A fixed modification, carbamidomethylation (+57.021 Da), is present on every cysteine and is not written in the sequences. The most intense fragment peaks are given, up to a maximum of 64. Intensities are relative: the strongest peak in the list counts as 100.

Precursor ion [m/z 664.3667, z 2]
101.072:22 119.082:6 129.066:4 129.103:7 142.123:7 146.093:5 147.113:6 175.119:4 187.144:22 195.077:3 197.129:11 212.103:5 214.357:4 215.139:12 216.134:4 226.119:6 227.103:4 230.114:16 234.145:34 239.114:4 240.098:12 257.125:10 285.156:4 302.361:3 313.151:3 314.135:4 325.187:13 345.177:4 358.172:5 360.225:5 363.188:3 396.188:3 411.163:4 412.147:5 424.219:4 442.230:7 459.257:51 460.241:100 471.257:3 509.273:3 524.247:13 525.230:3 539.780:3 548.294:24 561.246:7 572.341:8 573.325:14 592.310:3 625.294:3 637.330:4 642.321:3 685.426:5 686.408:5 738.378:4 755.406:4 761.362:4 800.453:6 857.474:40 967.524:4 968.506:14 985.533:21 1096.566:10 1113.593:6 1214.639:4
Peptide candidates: {"ITQQGNLLPQ[Deamidated]SK": "99%"}
PTMs: deamidation on Q10 | Calculated mass: 1326.7143 Da | Precursor error: +3.4 ppm | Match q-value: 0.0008
Fragment ions: imm. Q = 101.072, y1-H2O = 129.103, y1 = 147.113, a2 = 187.144, b2-H2O = 197.129, int(TQ-H2O) = 212.103, b2 = 215.139, y2-H2O = 216.134, int(PQ[Deamidated]) = 227.103, int(TQ) = 230.114, y2 = 234.145, int(QQ) = 257.125, int(GNL) = 285.156, int(PQ[Deamidated]S) = 314.135, b3-H2O = 325.187, y3-H2O = 345.177, int(TQQ) = 358.172, y3 = 363.188, y4-H2O = 442.230, y4 = 460.241, b4 = 471.257, y10-H2O²⁺ = 548.294, y5 = 573.325, b6-NH3 = 625.294, b6 = 642.321, y6 = 686.408, b7-NH3 = 738.378, b7 = 755.406, y7 = 800.453, y8 = 857.474, y9-H2O = 967.524, y9-NH3 = 968.506, y9 = 985.533, y10-NH3 = 1096.566, y10 = 1113.593, y11 = 1214.639

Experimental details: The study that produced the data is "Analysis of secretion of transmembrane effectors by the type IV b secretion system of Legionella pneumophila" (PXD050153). The origin of the sample is Legionella pneumophila. Protease for the digest: trypsin. Instrument: Q Exactive, HCD.